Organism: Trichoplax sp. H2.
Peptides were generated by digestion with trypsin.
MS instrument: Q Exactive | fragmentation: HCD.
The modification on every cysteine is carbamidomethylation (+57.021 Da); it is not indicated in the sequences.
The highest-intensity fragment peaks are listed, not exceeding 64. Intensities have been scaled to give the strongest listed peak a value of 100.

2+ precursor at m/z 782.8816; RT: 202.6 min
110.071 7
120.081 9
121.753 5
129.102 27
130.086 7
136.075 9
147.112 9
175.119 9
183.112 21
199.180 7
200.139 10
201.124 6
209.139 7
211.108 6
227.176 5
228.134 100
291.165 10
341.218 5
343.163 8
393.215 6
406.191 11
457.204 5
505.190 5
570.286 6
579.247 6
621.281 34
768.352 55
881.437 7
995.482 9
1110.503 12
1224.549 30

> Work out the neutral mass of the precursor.
Mass (neutral) 1563.749 Da, computed as (m/z − 1.00728) × 2.

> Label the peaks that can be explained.
147.112: y1; 291.165: y3; 406.191: y4; 621.281: y6; 768.352: y7; 881.437: y8; 995.482: y9; 1110.503: y10; 1224.549: y11; 228.134: b2; 341.218: b3; 570.286: b5; 129.102: y1-H2O; 130.086: y1-NH3; 211.108: b2-NH3; 200.139: a2; 343.163: internal-LND; 457.204: internal-NLND; 120.081: F immonium

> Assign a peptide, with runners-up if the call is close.
LNLNDNIFSQDGSK (almost certain)

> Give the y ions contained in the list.
y1, y3, y4, y6, y7, y8, y9, y10 and y11.

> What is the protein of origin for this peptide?
Ran-GTPase activating protein 1 C-terminal domain-containing protein (TRIADDRAFT_56415, B3RY26, Trichoplax adhaerens), residues 237 to 250.